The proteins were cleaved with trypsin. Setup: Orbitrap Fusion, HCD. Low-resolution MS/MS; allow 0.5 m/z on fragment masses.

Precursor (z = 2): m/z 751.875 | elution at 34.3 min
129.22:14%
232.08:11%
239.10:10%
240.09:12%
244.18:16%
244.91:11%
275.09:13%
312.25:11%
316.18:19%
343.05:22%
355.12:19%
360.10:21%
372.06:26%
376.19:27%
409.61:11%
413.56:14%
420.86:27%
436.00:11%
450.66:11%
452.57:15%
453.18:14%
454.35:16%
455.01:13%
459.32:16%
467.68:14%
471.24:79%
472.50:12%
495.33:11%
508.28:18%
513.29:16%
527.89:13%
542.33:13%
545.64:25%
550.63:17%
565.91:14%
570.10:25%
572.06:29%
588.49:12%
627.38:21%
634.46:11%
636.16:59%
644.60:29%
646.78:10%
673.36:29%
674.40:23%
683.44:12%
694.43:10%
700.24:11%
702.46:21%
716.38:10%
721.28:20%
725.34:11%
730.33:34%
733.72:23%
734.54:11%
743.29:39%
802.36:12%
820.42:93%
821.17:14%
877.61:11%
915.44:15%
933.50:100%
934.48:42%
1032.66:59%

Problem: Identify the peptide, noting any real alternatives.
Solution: VDQQVIFC[+57.0215]HTGAK, very strong

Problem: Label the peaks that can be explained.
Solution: 275.09 -> y3 +GAK | 376.19 -> y4 +T | 513.29 -> y5 +H | 673.36 -> y6 +C[+57.0215] | 820.42 -> y7 +F | 933.50 -> y8 +I | 1032.66 -> y9 +V | 702.46 -> y12(2+) +DQQ | 343.05 -> b3 +VDQ | 471.24 -> b4 +Q | 683.44 -> b6 +VI | 495.33 -> y5-H2O | 802.36 -> y7-H2O | 915.44 -> y8-H2O | 453.18 -> b4-H2O | 542.33 -> a5 | 743.29 -> precursor-H2O(2+) | 934.48 -> y8+i